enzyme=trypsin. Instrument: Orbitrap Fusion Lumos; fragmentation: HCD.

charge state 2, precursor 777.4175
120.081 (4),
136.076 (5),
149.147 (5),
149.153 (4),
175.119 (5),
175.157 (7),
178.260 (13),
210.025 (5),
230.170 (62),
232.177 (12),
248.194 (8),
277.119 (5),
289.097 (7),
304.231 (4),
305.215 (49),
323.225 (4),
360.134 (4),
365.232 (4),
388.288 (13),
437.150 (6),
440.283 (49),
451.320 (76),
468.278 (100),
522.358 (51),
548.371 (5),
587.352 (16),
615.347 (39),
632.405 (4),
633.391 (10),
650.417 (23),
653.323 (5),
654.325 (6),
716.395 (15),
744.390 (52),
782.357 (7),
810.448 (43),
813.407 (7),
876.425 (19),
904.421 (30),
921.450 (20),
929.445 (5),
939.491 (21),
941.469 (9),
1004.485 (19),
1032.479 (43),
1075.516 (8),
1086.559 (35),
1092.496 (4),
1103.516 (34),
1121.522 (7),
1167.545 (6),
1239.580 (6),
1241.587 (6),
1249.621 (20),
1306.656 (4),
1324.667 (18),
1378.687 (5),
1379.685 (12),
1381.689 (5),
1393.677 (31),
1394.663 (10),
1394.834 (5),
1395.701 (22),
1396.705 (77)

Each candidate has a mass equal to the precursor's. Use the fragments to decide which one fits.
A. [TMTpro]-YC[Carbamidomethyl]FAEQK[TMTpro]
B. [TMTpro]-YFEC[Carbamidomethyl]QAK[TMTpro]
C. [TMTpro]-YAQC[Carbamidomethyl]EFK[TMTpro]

[TMTpro]-YFEC[Carbamidomethyl]QAK[TMTpro], choice B. Ion types: b and y; matched: 4 for A, 12 for B and 4 for C.

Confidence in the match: 0.99
Peak labels:
468.278 → b1
451.320 → y1
744.390 → b3
522.358 → y2
440.283 → a1
305.215 → tag ion
810.448 → y4
1032.479 → b5
615.347 → b2
1086.559 → y6
1103.516 → b6
904.421 → b4
650.417 → y3
939.491 → y5
1004.485 → a5
876.425 → a4
587.352 → a2
716.395 → a3
633.391 → y3-17
1075.516 → a6
289.097 → C[Carbamidomethyl]Q internal
437.150 → FEC[Carbamidomethyl] internal
277.119 → FE internal
136.076 → Imm-Y
120.081 → Imm-F
632.405 → y3-18
360.134 → C[Carbamidomethyl]QA internal